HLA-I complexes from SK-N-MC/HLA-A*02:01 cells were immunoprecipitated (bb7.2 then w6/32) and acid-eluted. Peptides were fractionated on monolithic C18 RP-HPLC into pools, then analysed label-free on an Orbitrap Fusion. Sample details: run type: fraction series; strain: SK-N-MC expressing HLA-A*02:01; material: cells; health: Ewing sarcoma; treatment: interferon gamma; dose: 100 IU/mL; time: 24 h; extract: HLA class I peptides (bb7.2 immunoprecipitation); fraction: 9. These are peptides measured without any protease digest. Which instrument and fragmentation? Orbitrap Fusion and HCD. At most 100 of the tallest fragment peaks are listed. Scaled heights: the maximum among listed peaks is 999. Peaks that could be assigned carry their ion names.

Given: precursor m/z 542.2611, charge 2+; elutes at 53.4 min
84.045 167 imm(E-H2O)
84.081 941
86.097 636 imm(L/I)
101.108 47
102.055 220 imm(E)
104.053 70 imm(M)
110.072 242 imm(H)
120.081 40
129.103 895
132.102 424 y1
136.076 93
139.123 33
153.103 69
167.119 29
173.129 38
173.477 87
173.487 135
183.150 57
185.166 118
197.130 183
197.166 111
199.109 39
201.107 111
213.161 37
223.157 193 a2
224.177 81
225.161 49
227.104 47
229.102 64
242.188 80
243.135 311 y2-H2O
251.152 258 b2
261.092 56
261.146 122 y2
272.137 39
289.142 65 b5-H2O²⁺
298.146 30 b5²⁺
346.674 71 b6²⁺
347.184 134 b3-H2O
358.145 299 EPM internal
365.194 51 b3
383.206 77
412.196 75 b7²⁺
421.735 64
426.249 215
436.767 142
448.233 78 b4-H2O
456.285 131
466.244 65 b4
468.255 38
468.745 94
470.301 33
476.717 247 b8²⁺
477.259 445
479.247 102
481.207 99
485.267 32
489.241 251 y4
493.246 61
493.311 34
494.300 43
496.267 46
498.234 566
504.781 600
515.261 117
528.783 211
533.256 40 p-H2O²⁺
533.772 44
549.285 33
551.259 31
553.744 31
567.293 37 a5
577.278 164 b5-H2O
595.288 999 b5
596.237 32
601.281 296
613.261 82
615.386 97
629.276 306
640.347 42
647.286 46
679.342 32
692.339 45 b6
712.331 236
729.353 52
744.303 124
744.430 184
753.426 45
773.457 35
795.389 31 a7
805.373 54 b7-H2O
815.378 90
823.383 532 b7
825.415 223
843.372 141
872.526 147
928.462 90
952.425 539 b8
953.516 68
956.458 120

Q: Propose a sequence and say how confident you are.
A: HLNTEPMEI (near certain)